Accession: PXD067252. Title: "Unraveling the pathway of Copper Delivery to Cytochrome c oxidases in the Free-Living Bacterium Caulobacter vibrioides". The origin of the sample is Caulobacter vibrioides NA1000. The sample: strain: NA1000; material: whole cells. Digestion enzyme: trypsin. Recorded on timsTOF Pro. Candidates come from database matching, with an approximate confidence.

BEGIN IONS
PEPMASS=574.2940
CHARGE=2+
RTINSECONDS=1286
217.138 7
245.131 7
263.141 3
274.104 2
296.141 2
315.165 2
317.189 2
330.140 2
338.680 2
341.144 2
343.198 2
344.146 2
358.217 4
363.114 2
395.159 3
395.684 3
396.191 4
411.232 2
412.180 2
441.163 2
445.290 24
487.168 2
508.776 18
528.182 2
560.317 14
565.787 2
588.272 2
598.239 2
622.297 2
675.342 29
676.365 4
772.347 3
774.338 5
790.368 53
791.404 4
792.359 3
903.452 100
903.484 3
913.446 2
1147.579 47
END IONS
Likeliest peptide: MLIDDDKAAR - confident, 99%
Elemental formula: C47H82N14O17S; Monoisotopic mass: 1146.5703 Da; Share of listed intensity explained: 85%; Cleavages seen: 7 of 9; Source protein: Uncharacterized protein (CCNA_02436, A0A0H3CC34); Position in protein: 1-10; Residues the ladder does not order: A8-R10
Peak identities:
317.189 → y3
445.290 → y4
560.317 → y5
675.342 → y6
790.368 → y7
395.684 → y7++
903.452 → y8
508.776 → y9++
245.131 → b2
358.217 → b3
588.272 → b5
772.347 → y7-H2O
217.138 → a2
565.787 → prec-NH3++
1147.579 → prec
315.165 → internal DKA
344.146 → internal IDD